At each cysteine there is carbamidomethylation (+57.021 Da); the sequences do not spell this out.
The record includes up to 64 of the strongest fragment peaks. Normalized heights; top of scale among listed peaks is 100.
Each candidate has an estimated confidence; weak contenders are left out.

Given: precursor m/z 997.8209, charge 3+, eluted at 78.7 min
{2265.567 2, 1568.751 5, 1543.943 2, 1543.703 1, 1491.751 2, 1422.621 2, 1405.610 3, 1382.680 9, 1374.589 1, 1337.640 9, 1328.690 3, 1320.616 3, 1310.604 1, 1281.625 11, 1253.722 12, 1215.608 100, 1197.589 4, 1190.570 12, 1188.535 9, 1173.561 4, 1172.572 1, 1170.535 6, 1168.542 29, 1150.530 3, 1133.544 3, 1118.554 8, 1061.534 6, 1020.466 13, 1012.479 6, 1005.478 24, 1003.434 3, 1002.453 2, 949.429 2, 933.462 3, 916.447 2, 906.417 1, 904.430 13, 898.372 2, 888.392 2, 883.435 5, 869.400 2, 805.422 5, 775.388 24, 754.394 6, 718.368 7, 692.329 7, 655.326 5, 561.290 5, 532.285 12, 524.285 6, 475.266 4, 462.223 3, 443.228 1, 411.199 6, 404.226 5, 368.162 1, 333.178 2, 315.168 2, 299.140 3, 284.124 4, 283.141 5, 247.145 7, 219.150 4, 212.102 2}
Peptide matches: {"VFISDESGNALGFYYLPGGAQLMVEEGK": "99%"}
Modifications: none
Monoisotopic mass: 2990.4372 Da
Mass error: +1.2 ppm
Share of listed intensity explained: 50%
Bond coverage: 16 of 27
Order not fixed by the main ion series: V1-F2, I3-N9, G19-Q21, E26-K28
Assigned peaks:
y3	333.178
y4	462.223
y5	561.290
y6	692.329
y7	805.422
y10	1061.534
y11	1118.554
y12	1215.608
y13	1328.690
y14	1491.751
b2	247.145
b9	949.429
b10	1020.466
b11	1133.544
b12	1190.570
b13	1337.640
y3-H2O	315.168
y8-NH3	916.447
y12-H2O	1197.589
b10-H2O	1002.453
b10-NH3	1003.434
b12-H2O	1172.572
b13-NH3	1320.616
a2	219.150
PGG internal	212.102
PGGA internal	283.141
GFY internal	368.162
PGGAQ internal	411.199
PGGAQL internal	524.285

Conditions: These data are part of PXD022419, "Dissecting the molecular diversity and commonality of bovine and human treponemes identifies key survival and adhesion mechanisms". Experimental condition: organism: Treponema phagedenis; material: cell pellet. Peptides were generated by digestion with trypsin. The spectra were recorded on Q Exactive.